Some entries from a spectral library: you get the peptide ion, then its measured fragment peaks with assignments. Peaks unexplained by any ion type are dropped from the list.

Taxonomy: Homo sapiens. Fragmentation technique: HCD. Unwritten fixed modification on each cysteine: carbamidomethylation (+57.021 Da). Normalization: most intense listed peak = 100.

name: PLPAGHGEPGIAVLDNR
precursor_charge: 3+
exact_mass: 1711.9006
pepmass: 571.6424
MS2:
157.135=8.2 = internal-IA-CO
171.114=4.3 = internal-GI
183.151=54.3 = a_2
185.130=9.4 = internal-IA
211.146=33.9 = b_2
289.164=16.5 = y_2
404.191=6.0 = y_3
457.233=4.5 = b_10^2
477.776=8.7 = y_9^2
513.775=4.8 = b_11^2
517.276=15.6 = y_4
549.246=8.4 = internal-PAGHGE
565.639=5.1 = p-H2O^3
616.346=13.6 = y_5
687.383=20.1 = y_6
742.890=8.6 = y_15-H2O^2
751.895=100.0 = y_15^2
759.384=9.0 = b_8
954.544=12.4 = y_9
Confidence: fairly high